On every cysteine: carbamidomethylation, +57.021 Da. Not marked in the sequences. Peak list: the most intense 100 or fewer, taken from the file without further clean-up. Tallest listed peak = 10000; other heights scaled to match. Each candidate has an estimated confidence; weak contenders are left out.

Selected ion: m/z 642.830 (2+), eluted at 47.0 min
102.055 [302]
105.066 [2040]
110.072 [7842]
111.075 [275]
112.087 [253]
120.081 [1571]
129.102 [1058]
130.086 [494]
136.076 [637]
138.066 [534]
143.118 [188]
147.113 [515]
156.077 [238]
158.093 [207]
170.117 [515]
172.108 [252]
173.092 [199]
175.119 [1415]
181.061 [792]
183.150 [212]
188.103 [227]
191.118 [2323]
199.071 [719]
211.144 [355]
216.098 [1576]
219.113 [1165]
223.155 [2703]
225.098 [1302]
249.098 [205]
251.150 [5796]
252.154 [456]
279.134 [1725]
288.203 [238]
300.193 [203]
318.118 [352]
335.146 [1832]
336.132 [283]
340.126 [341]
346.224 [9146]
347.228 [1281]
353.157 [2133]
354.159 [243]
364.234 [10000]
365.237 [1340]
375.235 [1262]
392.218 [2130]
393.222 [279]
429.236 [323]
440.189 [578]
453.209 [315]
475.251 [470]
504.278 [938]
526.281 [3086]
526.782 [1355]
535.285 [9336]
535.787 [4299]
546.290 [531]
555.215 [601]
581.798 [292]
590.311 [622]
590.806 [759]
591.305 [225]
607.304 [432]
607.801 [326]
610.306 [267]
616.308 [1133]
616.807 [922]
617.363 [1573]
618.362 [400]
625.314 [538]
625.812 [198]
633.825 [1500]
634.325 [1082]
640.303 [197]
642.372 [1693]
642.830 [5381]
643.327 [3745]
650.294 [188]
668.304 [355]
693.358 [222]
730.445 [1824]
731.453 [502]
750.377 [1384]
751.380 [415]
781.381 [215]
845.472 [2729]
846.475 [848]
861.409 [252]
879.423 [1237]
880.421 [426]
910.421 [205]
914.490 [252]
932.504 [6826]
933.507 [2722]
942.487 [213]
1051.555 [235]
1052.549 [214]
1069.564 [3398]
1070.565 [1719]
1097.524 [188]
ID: SQHSDILESIR - 99%
Modifications: none
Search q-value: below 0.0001
Precursor neutral mass: 1283.645 Da
Residues whose order the peaks leave open: S1-Q2
Peak identities:
m/z 102.055: Imm-E
m/z 110.072: Imm-H
m/z 111.075: Imm-H isotope
m/z 112.087: Imm-R-NH3
m/z 158.093: y1-NH3
m/z 175.119: y1
m/z 188.103: a2
m/z 199.071: b2-NH3
m/z 216.098: b2
m/z 225.098: int HS
m/z 288.203: y2
m/z 335.146: b3-H2O
m/z 336.132: b3-NH3
m/z 340.126: int HSD
m/z 353.157: b3
m/z 354.159: b3 isotope
m/z 375.235: y3
m/z 429.236: int SDIL
m/z 440.189: b4
m/z 453.209: int HSDI
m/z 504.278: y4
m/z 526.281: y9-H2O^2
m/z 526.782: y9-H2O^2 isotope
m/z 535.285: y9^2
m/z 535.787: y9^2 isotope
m/z 555.215: b5
m/z 590.311: y10-H2O^2
m/z 590.806: y10-NH3^2
m/z 591.305: y10-NH3^2 isotope
m/z 617.363: y5
m/z 618.362: y5 isotope
m/z 633.825: precursor-H2O^2
m/z 634.325: precursor-H2O^2 isotope
m/z 640.303: a6
m/z 642.830: precursor^2
m/z 643.327: precursor^2 isotope
m/z 650.294: b6-H2O
m/z 668.304: b6
m/z 730.445: y6
m/z 731.453: y6 isotope
m/z 781.381: b7
m/z 845.472: y7
m/z 846.475: y7 isotope
m/z 910.421: b8
m/z 914.490: y8-H2O
m/z 932.504: y8
m/z 933.507: y8 isotope
m/z 1051.555: y9-H2O
m/z 1052.549: y9-H2O isotope
m/z 1069.564: y9
m/z 1070.565: y9 isotope

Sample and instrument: The sample derives from Methylocystis hydrogenophila. Experimental condition: strain: SC2; material: cells. Digested with trypsin. Instrument for these spectra: Q Exactive.